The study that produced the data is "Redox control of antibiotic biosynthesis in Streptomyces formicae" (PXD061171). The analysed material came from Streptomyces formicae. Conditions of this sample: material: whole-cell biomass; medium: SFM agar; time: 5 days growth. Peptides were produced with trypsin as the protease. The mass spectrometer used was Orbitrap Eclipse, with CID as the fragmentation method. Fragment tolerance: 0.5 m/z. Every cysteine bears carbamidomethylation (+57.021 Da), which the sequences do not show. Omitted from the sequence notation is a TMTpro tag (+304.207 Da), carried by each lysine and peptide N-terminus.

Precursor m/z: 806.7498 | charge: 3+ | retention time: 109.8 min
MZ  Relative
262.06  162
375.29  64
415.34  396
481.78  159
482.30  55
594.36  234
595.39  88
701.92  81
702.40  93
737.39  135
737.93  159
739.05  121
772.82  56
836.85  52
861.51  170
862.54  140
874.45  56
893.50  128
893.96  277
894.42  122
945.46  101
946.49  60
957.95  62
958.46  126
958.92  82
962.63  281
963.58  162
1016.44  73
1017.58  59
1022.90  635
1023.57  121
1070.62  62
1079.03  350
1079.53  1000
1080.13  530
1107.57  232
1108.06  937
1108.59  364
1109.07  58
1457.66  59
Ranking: {"STTPGITPEDVAAQIEELGW": "90%"}
PTMs: only the fixed ones | Precursor mass error: -0.5 ppm | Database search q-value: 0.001
Peak annotations:
m/z 1079.53: b18++
m/z 1108.06: b19++
m/z 1022.90: b17++
m/z 962.63: b7+
m/z 893.96: b15++
m/z 594.36: b3+
m/z 861.51: b6+
m/z 262.06: y2+
m/z 963.58: b7+ M+1
m/z 481.78: b7++
m/z 737.39: b12++
m/z 958.46: b16++
m/z 945.46: y8+
m/z 595.39: b3+ M+1
m/z 701.92: b11++
m/z 1016.44: y9+
m/z 375.29: y3+
m/z 946.49: y8+ M+1
m/z 1017.58: y9+ M+1
m/z 874.45: y7+
m/z 772.82: b13++
m/z 836.85: b14++